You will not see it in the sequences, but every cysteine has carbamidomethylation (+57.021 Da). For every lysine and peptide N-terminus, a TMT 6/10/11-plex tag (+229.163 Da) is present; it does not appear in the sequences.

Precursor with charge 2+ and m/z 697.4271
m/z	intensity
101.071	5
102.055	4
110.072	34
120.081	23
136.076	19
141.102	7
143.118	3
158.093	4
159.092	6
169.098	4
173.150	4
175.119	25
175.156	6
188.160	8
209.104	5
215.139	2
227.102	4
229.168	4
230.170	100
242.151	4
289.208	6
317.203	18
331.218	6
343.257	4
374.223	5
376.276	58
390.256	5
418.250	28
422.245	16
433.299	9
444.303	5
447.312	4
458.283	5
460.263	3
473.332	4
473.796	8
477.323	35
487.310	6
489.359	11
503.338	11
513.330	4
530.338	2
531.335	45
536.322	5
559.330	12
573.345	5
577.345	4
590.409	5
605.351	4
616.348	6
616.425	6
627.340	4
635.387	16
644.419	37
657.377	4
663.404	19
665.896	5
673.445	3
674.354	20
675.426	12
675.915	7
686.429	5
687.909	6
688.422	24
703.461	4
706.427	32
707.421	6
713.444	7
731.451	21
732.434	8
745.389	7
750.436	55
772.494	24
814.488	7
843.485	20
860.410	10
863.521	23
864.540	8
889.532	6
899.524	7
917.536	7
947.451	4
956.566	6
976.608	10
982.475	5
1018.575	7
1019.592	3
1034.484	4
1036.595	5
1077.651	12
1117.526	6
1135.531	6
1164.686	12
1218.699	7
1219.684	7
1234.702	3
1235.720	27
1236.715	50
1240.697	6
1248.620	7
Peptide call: STLISWTK
Estimated confidence: secure
Monoisotopic mass: 1392.8382 Da; Mass error: +1.0 ppm; Backbone bonds with an ion: 7 of 7; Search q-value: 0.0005; Protein's organism: Mus musculus; Neutral mass: 1392.840 Da; Order taken from the database: none
Assignments:
immonium W 159.092
tag ion 230.170
a1 289.208
b1 317.203
y1 376.276
a2 390.256
b2 418.250
y2 477.323
a3 503.338
b3-H2O 513.330
b3 531.335
a4 616.425
b4 644.419
y3 663.404
prec-H2O++ 688.422
a5 703.461
b5-H2O 713.444
b5 731.451
y4 750.436
y5 863.521
a6 889.532
b6-H2O 899.524
b6 917.536
y6 976.608
b7 1018.575
y7 1077.651

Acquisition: The sample was prepared from Mus musculus. Experimental condition: material: bone marrow myeloid progenitor cells (Lineage- Sca1- Kit+); genotypes mixed: control (Elp3 floxed) and Elp3-deficient (Elp3 floxed vav-iCre), 3 each. Proteolysis: trypsin. The mass spectrometer used for acquisition was Q Exactive.